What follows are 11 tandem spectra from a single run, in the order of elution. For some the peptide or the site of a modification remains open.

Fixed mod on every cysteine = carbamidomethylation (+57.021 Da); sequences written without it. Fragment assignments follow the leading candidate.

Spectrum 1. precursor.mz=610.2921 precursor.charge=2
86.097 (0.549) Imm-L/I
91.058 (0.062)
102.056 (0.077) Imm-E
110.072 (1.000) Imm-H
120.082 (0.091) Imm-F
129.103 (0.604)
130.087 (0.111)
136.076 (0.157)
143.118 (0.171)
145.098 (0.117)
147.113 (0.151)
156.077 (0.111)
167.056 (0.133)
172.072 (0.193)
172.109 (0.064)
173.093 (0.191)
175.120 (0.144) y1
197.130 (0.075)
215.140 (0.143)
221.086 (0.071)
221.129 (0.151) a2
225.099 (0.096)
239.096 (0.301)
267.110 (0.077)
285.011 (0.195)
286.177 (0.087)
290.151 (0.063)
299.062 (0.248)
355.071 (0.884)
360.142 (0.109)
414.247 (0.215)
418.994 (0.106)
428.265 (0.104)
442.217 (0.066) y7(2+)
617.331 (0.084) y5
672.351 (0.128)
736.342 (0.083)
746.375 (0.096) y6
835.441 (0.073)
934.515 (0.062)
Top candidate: TFSHEEAIER at M+1
Certainty: 70%
Next best: -
Neutral mass: 1218.570 Da (M+1 peak)

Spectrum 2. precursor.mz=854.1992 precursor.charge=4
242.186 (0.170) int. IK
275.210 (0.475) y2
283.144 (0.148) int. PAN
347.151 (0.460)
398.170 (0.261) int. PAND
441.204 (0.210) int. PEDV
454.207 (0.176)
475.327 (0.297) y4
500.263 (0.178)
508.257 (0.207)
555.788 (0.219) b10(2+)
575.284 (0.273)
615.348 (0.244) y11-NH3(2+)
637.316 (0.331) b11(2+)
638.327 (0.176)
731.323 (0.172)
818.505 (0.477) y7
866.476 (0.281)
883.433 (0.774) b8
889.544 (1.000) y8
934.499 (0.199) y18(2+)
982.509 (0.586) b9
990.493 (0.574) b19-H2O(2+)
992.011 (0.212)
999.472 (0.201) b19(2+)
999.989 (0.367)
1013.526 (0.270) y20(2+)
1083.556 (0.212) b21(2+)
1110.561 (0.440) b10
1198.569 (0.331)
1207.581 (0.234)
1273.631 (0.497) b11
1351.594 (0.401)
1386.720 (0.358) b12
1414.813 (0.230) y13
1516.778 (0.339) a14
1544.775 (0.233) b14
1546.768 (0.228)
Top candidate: SANLRPEDVQYISAHGTGTPANDKAETISIKK at M+2
Certainty: 90%
Next best: -
Molecular formula: C146H239N43O51 | Share of listed intensity explained: 70% | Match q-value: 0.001 | From protein: 3-oxoacyl-[acyl-carrier-protein] synthase 2 (fabF, Q1Q2X4) | Neutral mass: 3412.768 Da (M+2 peak)

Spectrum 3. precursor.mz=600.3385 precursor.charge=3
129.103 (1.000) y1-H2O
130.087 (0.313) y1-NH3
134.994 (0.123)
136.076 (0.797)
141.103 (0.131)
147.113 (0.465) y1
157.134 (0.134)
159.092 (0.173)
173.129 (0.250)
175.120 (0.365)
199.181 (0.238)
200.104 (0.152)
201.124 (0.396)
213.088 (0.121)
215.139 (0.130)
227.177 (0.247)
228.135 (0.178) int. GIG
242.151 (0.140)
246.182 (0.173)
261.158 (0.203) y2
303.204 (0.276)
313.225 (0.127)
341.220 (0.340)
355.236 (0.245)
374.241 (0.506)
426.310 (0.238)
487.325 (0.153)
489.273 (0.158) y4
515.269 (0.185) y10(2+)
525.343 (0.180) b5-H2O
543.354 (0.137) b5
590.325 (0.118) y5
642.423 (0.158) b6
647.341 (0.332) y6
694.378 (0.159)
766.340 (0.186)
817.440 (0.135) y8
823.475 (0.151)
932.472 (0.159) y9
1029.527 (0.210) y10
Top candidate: KLSITVQPN[Deamidated]GIGTVENK
Certainty: 90%
Next best: -
Molecular formula: C78H135N21O27 | Share of listed intensity explained: 40% | Neutral mass: 1797.994 Da

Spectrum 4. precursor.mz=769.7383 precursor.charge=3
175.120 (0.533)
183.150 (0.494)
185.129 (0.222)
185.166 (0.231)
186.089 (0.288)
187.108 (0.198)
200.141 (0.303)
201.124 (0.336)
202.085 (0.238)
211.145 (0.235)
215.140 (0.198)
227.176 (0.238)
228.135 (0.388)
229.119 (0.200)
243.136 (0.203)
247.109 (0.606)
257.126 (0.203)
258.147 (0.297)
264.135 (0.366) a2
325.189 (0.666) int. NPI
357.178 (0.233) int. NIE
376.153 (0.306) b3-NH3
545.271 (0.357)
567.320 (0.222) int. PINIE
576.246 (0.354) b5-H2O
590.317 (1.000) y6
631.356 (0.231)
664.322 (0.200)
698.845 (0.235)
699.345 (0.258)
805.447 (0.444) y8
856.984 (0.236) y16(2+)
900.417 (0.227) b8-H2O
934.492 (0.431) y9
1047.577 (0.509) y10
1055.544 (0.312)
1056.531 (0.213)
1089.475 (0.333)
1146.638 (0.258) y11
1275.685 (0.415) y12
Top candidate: QYTSNPINIEVIESKPSTGTK at M+1
Certainty: 90%
Next best: -
Molecular formula: C100H164N26O36 | Share of listed intensity explained: 43% | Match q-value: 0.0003 | From protein: BatD (KsCSTR_19080, Q1Q2F8) | Neutral mass: 2306.193 Da (M+1 peak)

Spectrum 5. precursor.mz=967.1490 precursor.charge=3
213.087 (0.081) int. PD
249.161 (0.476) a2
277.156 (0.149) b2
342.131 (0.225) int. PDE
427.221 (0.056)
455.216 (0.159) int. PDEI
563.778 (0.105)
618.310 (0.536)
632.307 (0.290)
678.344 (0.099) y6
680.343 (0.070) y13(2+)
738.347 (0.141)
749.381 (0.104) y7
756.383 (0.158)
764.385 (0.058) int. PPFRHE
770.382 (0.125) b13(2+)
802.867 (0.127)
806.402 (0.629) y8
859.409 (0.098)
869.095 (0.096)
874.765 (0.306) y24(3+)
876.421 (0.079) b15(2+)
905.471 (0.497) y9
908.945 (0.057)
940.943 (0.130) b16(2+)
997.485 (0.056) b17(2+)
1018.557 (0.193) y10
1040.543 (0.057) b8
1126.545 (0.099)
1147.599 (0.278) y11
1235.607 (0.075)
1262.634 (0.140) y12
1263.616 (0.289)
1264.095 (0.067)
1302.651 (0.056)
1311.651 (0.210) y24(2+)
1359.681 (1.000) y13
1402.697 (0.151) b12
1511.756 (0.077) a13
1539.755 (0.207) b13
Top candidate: YLPPFRHEGFTGHPDEIVGATSSLDR at M+1
Certainty: 90%
Next best: -
Molecular formula: C130H192N36O40 | Share of listed intensity explained: 71% | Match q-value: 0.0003 | Neutral mass: 2898.425 Da (M+1 peak)

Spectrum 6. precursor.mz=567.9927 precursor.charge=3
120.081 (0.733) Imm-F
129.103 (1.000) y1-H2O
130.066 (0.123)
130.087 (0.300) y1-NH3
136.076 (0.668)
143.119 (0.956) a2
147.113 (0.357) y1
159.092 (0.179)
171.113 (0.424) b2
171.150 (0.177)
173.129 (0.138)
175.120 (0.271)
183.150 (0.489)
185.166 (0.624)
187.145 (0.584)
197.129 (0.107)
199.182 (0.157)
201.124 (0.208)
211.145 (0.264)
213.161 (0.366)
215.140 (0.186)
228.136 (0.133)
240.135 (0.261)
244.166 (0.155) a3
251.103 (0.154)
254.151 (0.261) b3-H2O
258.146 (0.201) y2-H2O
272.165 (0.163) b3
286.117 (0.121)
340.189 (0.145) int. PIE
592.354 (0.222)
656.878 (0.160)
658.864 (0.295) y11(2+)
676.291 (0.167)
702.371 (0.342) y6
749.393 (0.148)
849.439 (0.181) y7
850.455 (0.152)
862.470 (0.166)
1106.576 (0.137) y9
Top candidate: AVTIPIEKFPESLEK at M+1
Certainty: 99%
Next best: -
Molecular formula: C79H129N17O24 | Share of listed intensity explained: 48% | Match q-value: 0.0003 | From protein: Glutamine synthetase (glnA_2, A0A2C9CBX8) | Neutral mass: 1700.956 Da (M+1 peak)

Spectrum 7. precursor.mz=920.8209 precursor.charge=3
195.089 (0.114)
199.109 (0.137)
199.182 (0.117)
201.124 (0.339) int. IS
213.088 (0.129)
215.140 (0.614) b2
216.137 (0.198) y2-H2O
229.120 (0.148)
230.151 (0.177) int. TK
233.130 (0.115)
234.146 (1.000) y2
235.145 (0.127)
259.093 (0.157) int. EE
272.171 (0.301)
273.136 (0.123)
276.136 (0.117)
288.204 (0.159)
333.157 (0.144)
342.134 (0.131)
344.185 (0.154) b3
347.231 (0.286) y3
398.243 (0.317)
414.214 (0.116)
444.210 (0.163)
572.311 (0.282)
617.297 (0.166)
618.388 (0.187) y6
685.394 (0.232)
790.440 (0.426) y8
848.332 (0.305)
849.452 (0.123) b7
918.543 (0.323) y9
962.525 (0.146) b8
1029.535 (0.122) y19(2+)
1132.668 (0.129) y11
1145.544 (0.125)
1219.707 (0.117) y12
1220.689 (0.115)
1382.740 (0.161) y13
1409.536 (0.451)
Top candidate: TIEETKFLTNAEYSTIKGDSALISK at M+1
Certainty: 98%
Next best: -
Molecular formula: C122H199N29O43 | Share of listed intensity explained: 53% | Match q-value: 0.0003 | Neutral mass: 2759.441 Da (M+1 peak)

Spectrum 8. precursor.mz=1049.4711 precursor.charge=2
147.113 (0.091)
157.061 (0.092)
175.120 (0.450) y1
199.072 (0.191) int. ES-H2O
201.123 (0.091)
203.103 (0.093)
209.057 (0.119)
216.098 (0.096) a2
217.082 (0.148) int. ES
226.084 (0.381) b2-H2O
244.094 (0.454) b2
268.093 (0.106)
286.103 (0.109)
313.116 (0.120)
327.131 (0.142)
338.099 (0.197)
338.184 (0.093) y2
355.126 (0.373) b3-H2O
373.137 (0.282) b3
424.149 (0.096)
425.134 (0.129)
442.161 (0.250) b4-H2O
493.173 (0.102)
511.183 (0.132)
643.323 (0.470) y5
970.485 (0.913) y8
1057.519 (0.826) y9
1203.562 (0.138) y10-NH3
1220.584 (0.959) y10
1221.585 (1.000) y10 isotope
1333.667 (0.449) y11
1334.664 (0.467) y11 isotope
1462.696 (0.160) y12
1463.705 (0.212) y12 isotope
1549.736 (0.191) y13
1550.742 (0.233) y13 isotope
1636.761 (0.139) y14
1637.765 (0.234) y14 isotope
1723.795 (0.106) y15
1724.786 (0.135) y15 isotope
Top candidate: ENESSSEIYSPMVGTFYR at M+2
Certainty: 99%
Next best: -
Molecular formula: C91H134N22O33S | Share of listed intensity explained: 85% | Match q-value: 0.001 | From protein: Biotin carboxyl carrier protein of acetyl-CoA carboxylase (accB, Q1Q0S2) | Neutral mass: 2096.928 Da (M+2 peak)

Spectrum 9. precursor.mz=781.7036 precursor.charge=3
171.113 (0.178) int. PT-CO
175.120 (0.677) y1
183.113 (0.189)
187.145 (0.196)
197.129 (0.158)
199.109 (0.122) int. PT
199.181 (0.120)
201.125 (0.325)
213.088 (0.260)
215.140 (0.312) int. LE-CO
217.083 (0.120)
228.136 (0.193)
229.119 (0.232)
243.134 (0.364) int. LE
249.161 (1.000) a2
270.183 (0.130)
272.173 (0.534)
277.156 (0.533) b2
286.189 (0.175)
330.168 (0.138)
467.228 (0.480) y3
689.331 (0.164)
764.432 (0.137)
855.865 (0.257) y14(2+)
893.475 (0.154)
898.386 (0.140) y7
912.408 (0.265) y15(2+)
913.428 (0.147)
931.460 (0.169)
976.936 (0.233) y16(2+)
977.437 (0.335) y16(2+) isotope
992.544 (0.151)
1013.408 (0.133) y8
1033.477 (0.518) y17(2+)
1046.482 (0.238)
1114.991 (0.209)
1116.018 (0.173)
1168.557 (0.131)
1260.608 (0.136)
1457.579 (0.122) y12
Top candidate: IYLELPRPTMDDNMADYER at M+1
Certainty: 99%
Next best: -
Molecular formula: C101H156N26O34S2 | Share of listed intensity explained: 55% | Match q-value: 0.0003 | From protein: Conserved hypothetical iron sulfur / metal binding protein part of the CODH/ACS complex (KsCSTR_09710, Q1PYX4) | Neutral mass: 2342.089 Da (M+1 peak)

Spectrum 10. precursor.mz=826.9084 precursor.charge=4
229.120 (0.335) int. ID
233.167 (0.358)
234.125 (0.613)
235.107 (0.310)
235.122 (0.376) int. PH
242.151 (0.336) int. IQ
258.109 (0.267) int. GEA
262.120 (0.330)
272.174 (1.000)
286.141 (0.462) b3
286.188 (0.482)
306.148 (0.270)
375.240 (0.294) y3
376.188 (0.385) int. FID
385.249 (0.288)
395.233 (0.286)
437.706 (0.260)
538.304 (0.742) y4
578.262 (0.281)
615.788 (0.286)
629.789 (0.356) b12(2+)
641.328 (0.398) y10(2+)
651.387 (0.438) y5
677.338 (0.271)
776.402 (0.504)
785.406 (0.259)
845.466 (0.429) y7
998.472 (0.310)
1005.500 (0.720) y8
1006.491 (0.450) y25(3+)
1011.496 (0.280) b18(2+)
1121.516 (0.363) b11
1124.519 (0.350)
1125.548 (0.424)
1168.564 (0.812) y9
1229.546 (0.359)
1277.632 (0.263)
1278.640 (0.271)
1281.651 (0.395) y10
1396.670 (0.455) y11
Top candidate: VGEAPHVMENGHFIQFIDLYCGHIYLSR at M+2
Certainty: 90%
Next best: -
Molecular formula: C150H220N40O41S2 | Share of listed intensity explained: 52% | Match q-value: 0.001 | From protein: Putative superoxide reductase (KsCSTR_48350, Q1PVQ5) | Neutral mass: 3303.604 Da (M+2 peak)

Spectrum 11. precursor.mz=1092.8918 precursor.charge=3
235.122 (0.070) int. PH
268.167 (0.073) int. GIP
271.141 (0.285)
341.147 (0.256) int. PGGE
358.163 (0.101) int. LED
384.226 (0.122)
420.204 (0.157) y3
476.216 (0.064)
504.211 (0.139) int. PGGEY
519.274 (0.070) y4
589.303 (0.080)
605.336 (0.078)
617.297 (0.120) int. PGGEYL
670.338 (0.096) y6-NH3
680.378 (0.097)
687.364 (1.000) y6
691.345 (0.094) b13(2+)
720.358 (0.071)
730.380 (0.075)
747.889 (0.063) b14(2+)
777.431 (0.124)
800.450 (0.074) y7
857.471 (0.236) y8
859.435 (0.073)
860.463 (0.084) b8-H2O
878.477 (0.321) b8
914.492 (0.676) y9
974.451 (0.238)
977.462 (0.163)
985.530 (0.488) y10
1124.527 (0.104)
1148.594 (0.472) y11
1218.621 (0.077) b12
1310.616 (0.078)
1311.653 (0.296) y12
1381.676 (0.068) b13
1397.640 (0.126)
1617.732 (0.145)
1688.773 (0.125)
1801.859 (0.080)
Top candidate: TPHITSLQPGGEYLLEDLYYAGGIPAVMNR at M+1
Certainty: 90%
Next best: -
Molecular formula: C148H227N37O45S | Share of listed intensity explained: 70% | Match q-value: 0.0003 | From protein: Dihydroxy-acid dehydratase (IlvD, Q1Q7H4) | Neutral mass: 3275.654 Da (M+1 peak)

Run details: The study covers Candidatus Kuenenia stuttgartensis and Candidatus Brocadia sapporoensis. Recorded for this sample: material: enrichment culture biomass. Proteins were digested with trypsin. MS/MS on Q Exactive, fragmentation by HCD.